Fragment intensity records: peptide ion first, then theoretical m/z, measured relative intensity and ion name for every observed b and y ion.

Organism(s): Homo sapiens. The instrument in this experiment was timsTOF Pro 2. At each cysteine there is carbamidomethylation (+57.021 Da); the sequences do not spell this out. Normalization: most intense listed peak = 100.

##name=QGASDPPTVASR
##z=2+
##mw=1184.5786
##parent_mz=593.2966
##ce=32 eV
#mass/charge,Rel. Int.,annotation
333.188,13,y3
630.357,71,y6
727.410,100,y7
842.437,39,y8
853.405,97,b9
929.469,83,y9

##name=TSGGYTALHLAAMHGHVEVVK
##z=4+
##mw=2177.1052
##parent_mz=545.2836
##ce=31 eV
#mass/charge,Rel. Int.,annotation
345.250,32,y3
452.754,24,y8²⁺
474.292,28,y4
553.792,100,y10²⁺
573.361,42,y5
589.311,57,y11²⁺
645.853,37,y12²⁺
710.420,78,y6
714.382,78,y13²⁺
767.441,43,y7
770.924,68,y14²⁺
803.383,55,b16²⁺
852.917,74,b17²⁺
856.967,43,y16²⁺
904.500,32,y8
1177.615,17,y11

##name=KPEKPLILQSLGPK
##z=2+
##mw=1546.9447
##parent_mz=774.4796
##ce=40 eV
#mass/charge,Rel. Int.,annotation
483.293,88,b4
693.429,67,b6
742.446,70,y7
919.598,100,b8
1065.667,80,y10
1247.772,58,b11
1322.804,58,y12

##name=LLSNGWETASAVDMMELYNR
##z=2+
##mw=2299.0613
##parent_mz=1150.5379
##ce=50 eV
#mass/charge,Rel. Int.,annotation
452.225,76,y3
565.309,100,y4
671.351,43,b6
694.352,54,y5
800.394,37,b7
901.441,40,b8
972.479,33,b9
1059.510,55,b10
1071.460,34,y8
1130.548,40,b11
1241.565,37,y10
1328.597,53,y11
1399.634,66,y12
1500.682,49,y13

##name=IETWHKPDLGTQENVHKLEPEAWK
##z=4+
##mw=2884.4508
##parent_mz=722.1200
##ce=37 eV
#mass/charge,Rel. Int.,annotation
243.134,84,b2
344.182,100,b3
404.229,39,y3
500.777,91,y8²⁺
504.251,97,b8²⁺
533.272,52,y4
630.325,42,y5
639.828,73,b11²⁺
667.320,78,b5
675.862,63,y11²⁺
740.383,70,y12²⁺
759.367,42,y6
795.415,70,b6
804.412,44,y13²⁺
825.400,73,b14²⁺
854.936,79,y14²⁺
872.451,90,y7
883.447,75,y15²⁺
997.503,83,y17²⁺
1000.546,38,y8
1007.495,39,b8
1007.511,36,b17²⁺
1046.029,55,y18²⁺
1110.076,70,y19²⁺
1137.605,18,y9
1177.600,62,b10
1277.140,37,b22²⁺
1278.648,36,b11
1350.716,73,y11
1479.759,47,y12

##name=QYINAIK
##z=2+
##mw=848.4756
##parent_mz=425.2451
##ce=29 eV
#mass/charge,Rel. Int.,annotation
260.197,32,y2
292.129,12,b2
331.234,45,y3
445.277,55,y4
519.256,27,b4
558.361,92,y5
590.293,49,b5
721.424,100,y6

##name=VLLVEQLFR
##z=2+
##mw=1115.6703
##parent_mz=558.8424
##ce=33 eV
#mass/charge,Rel. Int.,annotation
322.187,20,y2
326.244,18,b3
435.271,23,y3
554.355,21,b5
563.330,39,y4
692.373,75,y5
791.441,61,y6
904.525,100,y7
1017.609,10,y8

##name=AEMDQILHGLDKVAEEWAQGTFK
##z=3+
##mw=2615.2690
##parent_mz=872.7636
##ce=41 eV
#mass/charge,Rel. Int.,annotation
332.127,49,b3
395.229,25,y3
452.250,33,y4
575.213,44,b5
580.309,24,y5
612.290,16,b11²⁺
633.312,52,y11²⁺
651.346,31,y6
676.337,38,b12²⁺
688.297,37,b6
697.359,45,y12²⁺
725.872,55,b13²⁺
754.873,39,y13²⁺
761.390,29,b14²⁺
801.381,37,b7
825.911,41,b15²⁺
837.425,100,y7
839.925,26,y15²⁺
890.433,70,b16²⁺
908.455,30,y16²⁺
938.440,42,b8
964.997,42,y17²⁺
966.468,41,y8
983.472,41,b17²⁺
995.461,28,b9
1018.991,42,b18²⁺
1021.539,74,y18²⁺
1083.020,20,b19²⁺
1085.568,32,y19²⁺
1095.510,16,y9
1108.546,49,b10
1143.082,35,y20²⁺
1166.548,16,y10
1208.602,18,y21²⁺
1223.573,19,b11
1265.616,20,y11
1351.667,35,b12

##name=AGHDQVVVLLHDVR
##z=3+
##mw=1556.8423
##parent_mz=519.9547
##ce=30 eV
#mass/charge,Rel. Int.,annotation
263.640,67,y4²⁺
266.125,27,b3
274.187,57,y2
354.177,18,b7²⁺
376.724,59,y6²⁺
381.152,55,b4
389.214,24,y3
475.793,36,y8²⁺
509.210,86,b5
525.327,19,y9²⁺
526.273,92,y4
608.279,100,b6
639.357,37,y5
642.838,36,b12²⁺
707.347,44,b7
752.441,75,y6
806.416,46,b8
851.510,39,y7
919.500,5,b9
950.578,28,y8
1032.584,30,b10
1049.647,35,y9

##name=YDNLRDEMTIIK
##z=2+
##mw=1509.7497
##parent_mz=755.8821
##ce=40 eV
#mass/charge,Rel. Int.,annotation
260.197,100,y2
373.281,85,y3
605.369,47,y5
662.326,78,b5
777.353,40,b6
849.439,38,y7
906.395,35,b7
1005.540,51,y8
1037.436,25,b8
1138.483,40,b9
1251.567,46,b10
1364.651,33,b11

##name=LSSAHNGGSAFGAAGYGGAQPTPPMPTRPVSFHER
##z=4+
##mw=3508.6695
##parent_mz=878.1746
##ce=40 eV
#mass/charge,Rel. Int.,annotation
201.123,7,b2
543.752,97,b12²⁺
613.325,62,y10²⁺
614.789,94,b14²⁺
643.300,100,b15²⁺
727.372,55,y12²⁺
775.898,64,y13²⁺
781.853,94,b18²⁺
811.369,53,b9
817.371,61,b19²⁺
826.422,16,y14²⁺
874.949,61,y15²⁺
881.401,53,b20²⁺
882.406,36,b10
938.978,39,y16²⁺
1029.475,27,b11
1031.518,42,y19²⁺
1086.496,55,b12
1141.560,78,y21²⁺
1157.533,50,b13
1177.079,76,y22²⁺
1228.571,42,b14
1285.592,38,b15
1655.284,7,y33²⁺